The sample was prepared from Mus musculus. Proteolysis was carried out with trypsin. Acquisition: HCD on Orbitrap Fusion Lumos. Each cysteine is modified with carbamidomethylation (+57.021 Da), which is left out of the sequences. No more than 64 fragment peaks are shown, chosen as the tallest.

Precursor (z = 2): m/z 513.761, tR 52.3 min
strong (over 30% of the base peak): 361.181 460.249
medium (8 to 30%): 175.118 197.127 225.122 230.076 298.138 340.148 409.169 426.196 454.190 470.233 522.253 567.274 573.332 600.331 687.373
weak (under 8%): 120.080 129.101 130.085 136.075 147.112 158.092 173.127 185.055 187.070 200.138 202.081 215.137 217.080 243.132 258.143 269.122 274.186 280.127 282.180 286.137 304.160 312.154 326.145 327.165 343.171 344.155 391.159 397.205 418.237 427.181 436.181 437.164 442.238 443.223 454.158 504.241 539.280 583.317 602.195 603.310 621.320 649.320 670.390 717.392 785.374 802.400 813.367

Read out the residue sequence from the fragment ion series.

With a charge of 2+, the precursor at m/z 513.761 amounts to 1025.507 Da as a neutral molecule.

With water plus a proton (19.018) as the starting point, the y ladder from the C-terminus reads:
y1 175.118: +156.100 = R
y2 304.160: +129.042 = E
y3 361.181: +57.021 = G
y4 460.249: +99.068 = V
y5 573.332: +113.083 = L/I
y6 687.373: +114.041 = N
y7 802.400: +115.027 = D
Between the last y ion and the whole peptide (MH+): 224.11 = an unread stretch

b ions, from the N-terminus, starting at a proton (1.007):
b 225.122: +224.115 = an unread stretch
b 340.148: +115.026 = D
b 454.190: +114.042 = N
b 567.274: +113.084 = L/I

Together the steps give [gap 224.115]DNLVGER, with each open stretch written as its mass. Each L may be isoleucine.

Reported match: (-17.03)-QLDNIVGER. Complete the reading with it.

(-17.03)-QL weighs 224.116, for the gap of 224.115.
The whole peptide comes to 1025.514 Da, against 1025.507 measured.

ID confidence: near certain, 99%
Peak annotations: 175.118 y1+ | 304.160 y2+ | 361.181 y3+ | 460.249 y4+ | 573.332 y5+ | 687.373 y6+ | 802.400 y7+ | 225.122 b2+ | 340.148 b3+ | 454.190 b4+ | 567.274 b5+ | 158.092 y1-NH3+ | 343.171 y3-H2O+ | 344.155 y3-NH3+ | 442.238 y4-H2O+ | 443.223 y4-NH3+ | 785.374 y7-NH3+ | 436.181 b4-H2O+ | 437.164 b4-NH3+ | 649.320 b6-NH3+ | 197.127 a2+ | 312.154 a3+ | 426.196 a4+ | 539.280 a5+ | 187.070 internal GE | 202.081 internal DN-CO | 230.076 internal DN | 286.137 internal VGE